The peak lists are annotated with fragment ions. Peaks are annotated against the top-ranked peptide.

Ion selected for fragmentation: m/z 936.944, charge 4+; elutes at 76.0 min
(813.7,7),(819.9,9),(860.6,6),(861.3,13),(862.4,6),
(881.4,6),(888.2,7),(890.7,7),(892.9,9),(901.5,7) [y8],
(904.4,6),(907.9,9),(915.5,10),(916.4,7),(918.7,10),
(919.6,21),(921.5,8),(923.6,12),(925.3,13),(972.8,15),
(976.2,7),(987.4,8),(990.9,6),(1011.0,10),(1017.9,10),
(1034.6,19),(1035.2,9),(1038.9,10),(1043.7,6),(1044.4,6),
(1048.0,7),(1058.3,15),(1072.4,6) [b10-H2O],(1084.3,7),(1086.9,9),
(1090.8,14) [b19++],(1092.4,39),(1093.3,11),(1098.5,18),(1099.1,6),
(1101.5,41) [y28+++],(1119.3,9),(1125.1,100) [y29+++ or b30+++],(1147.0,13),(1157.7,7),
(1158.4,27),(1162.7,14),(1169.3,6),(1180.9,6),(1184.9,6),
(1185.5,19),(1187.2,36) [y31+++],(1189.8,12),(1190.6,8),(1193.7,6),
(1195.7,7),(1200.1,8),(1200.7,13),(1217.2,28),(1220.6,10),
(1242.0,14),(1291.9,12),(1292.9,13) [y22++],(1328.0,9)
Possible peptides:
1. DASVAEAWLM[+15.9949]AQEPYLHNHDYGDTLDAVENLIK [90%]
Mods: oxidation on M10; Molecular formula: C165H246N42O56S; Explained intensity: 26%; Bonds covered: 5 of 32; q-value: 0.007; Observed mass: 3743.747 Da; Stretches of unproven order: D1-A2, S3-A5, E6-A11, Q12-H19, D20-L25, D26-K33

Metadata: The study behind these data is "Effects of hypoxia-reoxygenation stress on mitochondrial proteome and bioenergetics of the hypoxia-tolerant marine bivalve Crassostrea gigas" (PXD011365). The sample was prepared from Magallana gigas. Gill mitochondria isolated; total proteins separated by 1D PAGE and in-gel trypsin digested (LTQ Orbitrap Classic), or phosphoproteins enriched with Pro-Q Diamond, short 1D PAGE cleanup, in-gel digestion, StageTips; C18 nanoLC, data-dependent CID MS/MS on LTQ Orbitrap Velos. Proteolytic enzyme: trypsin. Fragmentation: CID. Fragment m/z values are accurate only to about 0.5.